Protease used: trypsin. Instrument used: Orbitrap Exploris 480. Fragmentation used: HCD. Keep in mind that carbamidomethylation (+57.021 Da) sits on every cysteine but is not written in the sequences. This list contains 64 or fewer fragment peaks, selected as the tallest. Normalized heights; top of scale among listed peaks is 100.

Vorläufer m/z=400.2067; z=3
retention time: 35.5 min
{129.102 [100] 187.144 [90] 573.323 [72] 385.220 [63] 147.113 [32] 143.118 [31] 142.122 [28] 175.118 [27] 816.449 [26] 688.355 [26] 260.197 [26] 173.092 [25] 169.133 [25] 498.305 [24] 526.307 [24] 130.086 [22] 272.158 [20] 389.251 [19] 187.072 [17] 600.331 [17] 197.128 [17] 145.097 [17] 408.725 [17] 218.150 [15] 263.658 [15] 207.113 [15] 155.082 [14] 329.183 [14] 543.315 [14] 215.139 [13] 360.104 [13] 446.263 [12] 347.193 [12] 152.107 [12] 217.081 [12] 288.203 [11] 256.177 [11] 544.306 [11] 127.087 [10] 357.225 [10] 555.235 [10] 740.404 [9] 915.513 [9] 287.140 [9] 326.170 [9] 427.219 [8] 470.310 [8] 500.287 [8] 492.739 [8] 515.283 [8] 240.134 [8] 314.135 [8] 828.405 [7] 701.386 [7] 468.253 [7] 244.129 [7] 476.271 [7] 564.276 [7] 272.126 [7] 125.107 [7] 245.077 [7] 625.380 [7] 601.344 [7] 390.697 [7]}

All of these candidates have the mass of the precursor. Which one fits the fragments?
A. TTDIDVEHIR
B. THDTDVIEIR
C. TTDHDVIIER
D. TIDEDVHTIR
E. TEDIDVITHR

D - TIDEDVHTIR.

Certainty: very strong
Assignments:
* 175.12 = y1
* 288.20 = y2
* 389.25 = y3
* 526.31 = y4
* 263.66 = y4^2+
* 625.38 = y5
* 740.40 = y6
* 492.74 = y8^2+
* 215.14 = b2
* 197.13 = b2-H2O
* 187.14 = a2
* 360.10 = int. DED
Likely also present: LTAVKDPSELK (3+), giving y1 147.11, y2 260.20, y4 476.27, y5 573.32, y6 688.36, y7 816.45, y8 915.51